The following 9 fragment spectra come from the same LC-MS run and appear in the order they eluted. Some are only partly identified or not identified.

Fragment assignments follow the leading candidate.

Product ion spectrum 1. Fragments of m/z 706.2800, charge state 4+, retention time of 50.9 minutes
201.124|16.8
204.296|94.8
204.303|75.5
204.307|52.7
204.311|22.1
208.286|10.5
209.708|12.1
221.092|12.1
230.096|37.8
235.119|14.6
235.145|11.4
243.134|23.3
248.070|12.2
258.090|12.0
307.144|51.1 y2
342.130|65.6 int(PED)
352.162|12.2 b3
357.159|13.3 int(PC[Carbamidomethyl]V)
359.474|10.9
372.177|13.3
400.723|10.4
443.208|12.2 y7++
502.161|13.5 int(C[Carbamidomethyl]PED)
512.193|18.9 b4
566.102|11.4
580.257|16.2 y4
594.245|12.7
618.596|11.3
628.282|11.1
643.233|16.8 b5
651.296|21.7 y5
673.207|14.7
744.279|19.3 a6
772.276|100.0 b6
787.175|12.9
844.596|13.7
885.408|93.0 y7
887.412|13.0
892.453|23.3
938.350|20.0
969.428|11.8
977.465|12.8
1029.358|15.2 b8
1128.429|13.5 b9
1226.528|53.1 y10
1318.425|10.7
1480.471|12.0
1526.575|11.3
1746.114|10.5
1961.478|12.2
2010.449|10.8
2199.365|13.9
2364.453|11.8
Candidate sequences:
1. VDHC[Carbamidomethyl]MEPC[Carbamidomethyl]VYGSC[Carbamidomethyl]PEDPHAC[Carbamidomethyl]IC[Carbamidomethyl]K picked at isotope +1 | very high
Cleavages seen: 11 of 22 | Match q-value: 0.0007

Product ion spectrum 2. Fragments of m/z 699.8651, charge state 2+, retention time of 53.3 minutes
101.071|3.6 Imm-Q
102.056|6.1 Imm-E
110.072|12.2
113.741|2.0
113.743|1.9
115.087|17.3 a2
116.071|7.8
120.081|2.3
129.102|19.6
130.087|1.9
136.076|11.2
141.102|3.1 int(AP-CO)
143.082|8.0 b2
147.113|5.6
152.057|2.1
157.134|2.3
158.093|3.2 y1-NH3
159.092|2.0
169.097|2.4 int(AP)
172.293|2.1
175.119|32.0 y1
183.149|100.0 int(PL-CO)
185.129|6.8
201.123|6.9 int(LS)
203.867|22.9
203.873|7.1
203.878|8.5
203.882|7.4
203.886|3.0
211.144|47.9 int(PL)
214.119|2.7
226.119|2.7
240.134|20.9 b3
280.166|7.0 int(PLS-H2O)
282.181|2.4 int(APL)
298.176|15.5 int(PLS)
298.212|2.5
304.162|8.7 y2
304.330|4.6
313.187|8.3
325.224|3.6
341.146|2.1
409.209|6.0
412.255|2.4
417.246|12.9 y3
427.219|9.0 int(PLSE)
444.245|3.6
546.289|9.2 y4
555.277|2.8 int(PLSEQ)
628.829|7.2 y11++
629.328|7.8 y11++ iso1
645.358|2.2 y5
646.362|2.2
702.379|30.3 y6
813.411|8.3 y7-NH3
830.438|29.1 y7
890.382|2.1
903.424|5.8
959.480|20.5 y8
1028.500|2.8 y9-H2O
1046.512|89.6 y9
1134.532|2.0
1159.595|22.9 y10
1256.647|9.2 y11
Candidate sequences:
1. AAPLSEQGVELER | very high
Error: +0.4 ppm | Cleavages seen: 11 of 12 | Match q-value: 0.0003

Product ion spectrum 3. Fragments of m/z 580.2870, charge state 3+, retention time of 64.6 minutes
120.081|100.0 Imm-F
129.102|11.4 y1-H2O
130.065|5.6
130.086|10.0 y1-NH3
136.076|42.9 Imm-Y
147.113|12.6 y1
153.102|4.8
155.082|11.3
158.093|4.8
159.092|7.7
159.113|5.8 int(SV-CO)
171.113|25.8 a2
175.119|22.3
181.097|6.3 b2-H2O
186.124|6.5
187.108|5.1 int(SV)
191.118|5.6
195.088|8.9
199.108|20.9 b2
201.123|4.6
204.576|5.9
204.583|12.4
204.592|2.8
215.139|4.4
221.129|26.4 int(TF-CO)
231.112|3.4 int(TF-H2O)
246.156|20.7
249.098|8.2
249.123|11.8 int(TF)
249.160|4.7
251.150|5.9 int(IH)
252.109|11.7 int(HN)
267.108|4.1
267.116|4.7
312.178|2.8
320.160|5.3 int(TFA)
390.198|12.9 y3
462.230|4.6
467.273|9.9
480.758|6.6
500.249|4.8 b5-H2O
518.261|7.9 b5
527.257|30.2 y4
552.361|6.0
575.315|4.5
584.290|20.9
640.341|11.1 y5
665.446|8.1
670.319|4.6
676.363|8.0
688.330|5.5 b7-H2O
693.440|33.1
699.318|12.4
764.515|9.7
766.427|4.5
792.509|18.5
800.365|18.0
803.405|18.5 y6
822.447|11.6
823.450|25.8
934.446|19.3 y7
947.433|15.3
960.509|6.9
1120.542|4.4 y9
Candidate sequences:
1. TPTFATSVMYIHNEK | very high
Error: -0.3 ppm | Cleavages seen: 9 of 14 | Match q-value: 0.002

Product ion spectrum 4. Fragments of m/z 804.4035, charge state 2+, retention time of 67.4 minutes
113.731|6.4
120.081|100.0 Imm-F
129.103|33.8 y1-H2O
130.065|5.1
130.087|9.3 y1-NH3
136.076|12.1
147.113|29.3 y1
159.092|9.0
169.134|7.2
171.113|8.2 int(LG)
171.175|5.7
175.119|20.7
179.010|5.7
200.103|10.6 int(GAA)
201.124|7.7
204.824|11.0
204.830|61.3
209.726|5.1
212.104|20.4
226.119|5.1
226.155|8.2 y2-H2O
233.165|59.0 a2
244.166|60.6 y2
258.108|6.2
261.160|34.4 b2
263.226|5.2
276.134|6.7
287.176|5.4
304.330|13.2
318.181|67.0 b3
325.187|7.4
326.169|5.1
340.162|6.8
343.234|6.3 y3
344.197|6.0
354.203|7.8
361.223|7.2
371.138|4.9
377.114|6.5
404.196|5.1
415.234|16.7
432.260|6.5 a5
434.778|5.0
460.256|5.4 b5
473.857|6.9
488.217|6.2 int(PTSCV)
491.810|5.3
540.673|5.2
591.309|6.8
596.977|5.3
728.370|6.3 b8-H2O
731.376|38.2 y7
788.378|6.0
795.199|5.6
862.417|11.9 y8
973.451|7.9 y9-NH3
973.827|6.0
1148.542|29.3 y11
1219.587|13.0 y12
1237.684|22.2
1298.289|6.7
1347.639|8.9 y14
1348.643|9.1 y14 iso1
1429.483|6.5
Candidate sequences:
1. FLGAAGTQMPTSCVPK | very high
Error: +4.8 ppm | Cleavages seen: 9 of 15 | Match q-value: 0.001

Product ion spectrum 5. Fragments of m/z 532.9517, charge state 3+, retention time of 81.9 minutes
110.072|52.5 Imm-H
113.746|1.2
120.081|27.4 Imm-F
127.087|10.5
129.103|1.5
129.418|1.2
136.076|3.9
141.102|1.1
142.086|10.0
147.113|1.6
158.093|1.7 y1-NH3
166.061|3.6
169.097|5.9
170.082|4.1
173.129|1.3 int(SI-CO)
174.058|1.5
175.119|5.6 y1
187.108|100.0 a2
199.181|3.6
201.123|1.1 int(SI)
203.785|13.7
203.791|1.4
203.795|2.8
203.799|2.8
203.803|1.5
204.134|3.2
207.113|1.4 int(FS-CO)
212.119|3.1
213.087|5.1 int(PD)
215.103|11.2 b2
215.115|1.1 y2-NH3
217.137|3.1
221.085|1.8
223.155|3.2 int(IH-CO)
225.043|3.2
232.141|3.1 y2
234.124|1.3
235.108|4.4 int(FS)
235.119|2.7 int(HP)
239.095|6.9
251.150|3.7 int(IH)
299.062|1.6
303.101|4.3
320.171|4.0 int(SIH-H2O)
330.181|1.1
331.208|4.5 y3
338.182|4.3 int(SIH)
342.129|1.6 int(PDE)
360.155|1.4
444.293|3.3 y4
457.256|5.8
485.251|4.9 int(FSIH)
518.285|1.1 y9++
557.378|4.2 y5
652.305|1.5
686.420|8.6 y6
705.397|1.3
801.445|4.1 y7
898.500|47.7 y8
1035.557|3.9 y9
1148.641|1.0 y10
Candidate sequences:
1. DVFSIHPDELIVGR | very high
Error: +1.6 ppm | Cleavages seen: 11 of 13 | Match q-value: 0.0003

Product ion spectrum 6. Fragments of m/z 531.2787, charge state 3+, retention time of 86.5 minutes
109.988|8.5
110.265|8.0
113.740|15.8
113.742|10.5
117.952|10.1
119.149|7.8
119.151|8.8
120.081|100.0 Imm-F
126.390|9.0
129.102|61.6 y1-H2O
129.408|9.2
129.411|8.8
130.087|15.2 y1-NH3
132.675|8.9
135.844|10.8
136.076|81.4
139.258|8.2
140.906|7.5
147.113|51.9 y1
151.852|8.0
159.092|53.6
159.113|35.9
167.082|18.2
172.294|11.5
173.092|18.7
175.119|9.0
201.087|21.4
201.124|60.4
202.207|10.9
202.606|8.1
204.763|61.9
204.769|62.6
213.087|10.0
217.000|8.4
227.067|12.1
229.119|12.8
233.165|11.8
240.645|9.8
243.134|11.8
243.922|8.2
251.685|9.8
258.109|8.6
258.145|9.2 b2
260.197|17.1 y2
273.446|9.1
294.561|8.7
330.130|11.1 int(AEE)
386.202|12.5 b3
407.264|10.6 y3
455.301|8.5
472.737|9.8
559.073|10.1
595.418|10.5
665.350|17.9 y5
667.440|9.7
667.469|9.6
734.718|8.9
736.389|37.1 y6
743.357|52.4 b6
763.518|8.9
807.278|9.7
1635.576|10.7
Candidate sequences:
1. KQ[Deamidated]QIEDIAEEFLK | high
2. KQQ[Deamidated]IEDIAEEFLK | very low
The doubt is over which residue is modified.
Error: +0.1 ppm | Cleavages seen: 8 of 12 | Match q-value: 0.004

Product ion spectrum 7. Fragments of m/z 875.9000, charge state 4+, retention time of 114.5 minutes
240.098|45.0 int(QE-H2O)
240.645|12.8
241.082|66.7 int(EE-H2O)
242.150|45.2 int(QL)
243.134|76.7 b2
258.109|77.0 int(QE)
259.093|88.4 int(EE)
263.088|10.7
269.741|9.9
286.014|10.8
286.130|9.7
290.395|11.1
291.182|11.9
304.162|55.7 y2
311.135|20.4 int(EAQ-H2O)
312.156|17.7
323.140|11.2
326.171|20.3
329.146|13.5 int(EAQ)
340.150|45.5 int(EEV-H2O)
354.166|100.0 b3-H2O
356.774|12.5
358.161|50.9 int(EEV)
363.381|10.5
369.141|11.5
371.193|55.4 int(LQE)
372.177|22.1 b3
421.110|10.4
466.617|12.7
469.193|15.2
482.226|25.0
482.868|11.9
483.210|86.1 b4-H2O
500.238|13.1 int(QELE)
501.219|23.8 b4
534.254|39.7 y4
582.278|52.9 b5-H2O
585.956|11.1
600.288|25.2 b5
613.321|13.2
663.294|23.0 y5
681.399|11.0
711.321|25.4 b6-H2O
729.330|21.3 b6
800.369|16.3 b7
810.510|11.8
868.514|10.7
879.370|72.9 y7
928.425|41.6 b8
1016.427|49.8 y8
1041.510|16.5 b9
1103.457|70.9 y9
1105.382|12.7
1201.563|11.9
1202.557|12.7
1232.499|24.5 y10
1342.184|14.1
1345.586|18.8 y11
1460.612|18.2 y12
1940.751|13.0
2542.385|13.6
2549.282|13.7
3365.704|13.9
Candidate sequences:
1. EIEEVEAQLQELEQELEDLESHSEETEER picked at isotope +1 | very high
Cleavages seen: 17 of 28 | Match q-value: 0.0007

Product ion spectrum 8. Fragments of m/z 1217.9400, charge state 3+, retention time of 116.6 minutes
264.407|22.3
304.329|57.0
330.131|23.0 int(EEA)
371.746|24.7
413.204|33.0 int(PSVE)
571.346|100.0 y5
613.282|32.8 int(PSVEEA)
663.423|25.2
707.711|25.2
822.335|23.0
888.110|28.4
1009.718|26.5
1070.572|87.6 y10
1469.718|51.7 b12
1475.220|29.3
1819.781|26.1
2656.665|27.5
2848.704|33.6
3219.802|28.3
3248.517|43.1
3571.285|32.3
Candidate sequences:
1. FQDALHSLEEWLPSVEEAVAAQEPISSDPEVVK picked at isotope +2 | low

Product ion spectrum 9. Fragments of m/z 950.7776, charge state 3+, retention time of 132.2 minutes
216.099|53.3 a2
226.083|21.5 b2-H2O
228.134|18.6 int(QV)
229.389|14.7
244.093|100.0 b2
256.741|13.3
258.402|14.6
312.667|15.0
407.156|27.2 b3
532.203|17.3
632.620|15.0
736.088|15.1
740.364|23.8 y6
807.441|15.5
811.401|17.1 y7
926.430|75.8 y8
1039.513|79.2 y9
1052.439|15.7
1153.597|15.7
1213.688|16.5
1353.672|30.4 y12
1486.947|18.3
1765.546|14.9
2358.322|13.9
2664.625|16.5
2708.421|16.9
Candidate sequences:
1. NEYSAAYN[Deamidated]LQDQVNSLIDAFSEMVK | low
2. NEYSAAYNLQ[Deamidated]DQVNSLIDAFSEMVK | very low
3. NEYSAAYNLQDQ[Deamidated]VNSLIDAFSEMVK | very low

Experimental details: Protein digestion was performed with trypsin. Measurements were performed with Q Exactive as the instrument.